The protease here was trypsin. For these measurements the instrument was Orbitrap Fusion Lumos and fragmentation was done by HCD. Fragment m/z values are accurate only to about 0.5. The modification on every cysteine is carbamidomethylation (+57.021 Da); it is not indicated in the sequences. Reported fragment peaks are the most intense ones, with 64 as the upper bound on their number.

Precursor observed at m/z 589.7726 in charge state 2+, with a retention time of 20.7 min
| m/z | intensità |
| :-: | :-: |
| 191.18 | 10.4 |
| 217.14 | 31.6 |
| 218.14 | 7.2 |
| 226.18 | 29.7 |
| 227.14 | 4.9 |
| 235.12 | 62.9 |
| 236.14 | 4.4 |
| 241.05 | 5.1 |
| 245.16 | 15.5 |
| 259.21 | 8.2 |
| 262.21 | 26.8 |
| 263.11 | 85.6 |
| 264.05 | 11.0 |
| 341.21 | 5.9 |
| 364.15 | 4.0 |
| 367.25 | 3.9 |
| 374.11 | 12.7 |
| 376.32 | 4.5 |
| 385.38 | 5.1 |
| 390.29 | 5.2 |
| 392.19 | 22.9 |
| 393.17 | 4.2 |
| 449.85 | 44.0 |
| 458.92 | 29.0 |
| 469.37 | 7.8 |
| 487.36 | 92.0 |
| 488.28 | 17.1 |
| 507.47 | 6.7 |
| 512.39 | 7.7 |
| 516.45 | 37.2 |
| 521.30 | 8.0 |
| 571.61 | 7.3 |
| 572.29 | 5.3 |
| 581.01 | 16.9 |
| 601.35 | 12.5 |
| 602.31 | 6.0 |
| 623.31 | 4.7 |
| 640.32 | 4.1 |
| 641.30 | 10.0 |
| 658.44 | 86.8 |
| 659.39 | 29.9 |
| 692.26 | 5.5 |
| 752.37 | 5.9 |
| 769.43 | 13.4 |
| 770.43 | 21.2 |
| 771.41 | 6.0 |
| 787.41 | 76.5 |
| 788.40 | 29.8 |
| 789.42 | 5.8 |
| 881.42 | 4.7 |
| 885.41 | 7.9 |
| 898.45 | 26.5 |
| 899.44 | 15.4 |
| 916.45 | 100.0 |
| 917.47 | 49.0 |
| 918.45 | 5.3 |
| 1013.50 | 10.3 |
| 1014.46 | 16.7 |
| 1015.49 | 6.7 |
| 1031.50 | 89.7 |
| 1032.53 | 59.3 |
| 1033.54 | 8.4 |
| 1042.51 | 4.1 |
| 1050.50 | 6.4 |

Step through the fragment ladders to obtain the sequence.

Precursor: m/z 589.7726; charge: 2+; neutral mass: 1177.531 Da.

y ions, from the C-terminus, starting at water plus a proton (19.018):
y2 262.21: +243.19 = tentatively D + K/Q, or E + N, or G + W, or R + S, order unknown
y3 390.29: +128.08 = K/Q
y4 487.36: +97.07 = P
y5 601.35: +113.99 = N
y6 658.44: +57.09 = G
y7 787.41: +128.97 = E
y8 916.45: +129.04 = E
y9 1031.50: +115.05 = D
Gap from the last y ion to MH+: 147.04 = F

Stepping through the b ions from the N-terminus, beginning from a proton (1.007):
b2 263.11: +262.10 = tentatively D + F, or D + M(+15.99), or M + M, or V + Y, order unknown
b3 392.19: +129.08 = E
b4 521.30: +129.11 = E
b6 692.26: +170.96 = tentatively G + N, order unknown

What the steps support is FDEEGNP(K/Q)<gap 243.19>; they leave the rest open.

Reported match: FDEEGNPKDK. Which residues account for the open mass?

243.19 Da is DK, whose residues add up to 243.122.
Its calculated mass is 1177.525 Da, and the precursor gives 1177.531.

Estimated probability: 99%
Fragment matches:
235.12  a2
245.16  b2-18 or y2-17
262.21  y2
263.11  b2
364.15  a3
374.11  b3-18
390.29  y3
392.19  b3
393.17  b3 13C
458.92  y8^2
469.37  y4-18
487.36  y4
488.28  y4 13C
516.45  y9^2
521.30  b4
581.01  prec-18^2
601.35  y5
602.31  y5 13C
640.32  y6-18
641.30  y6-17
658.44  y6
659.39  y6 13C
692.26  b6
769.43  y7-18
770.43  y7-17
787.41  y7
788.40  y7 13C
898.45  y8-18
916.45  y8
1013.50  y9-18
1014.46  b9-18 or y9-17
1031.50  y9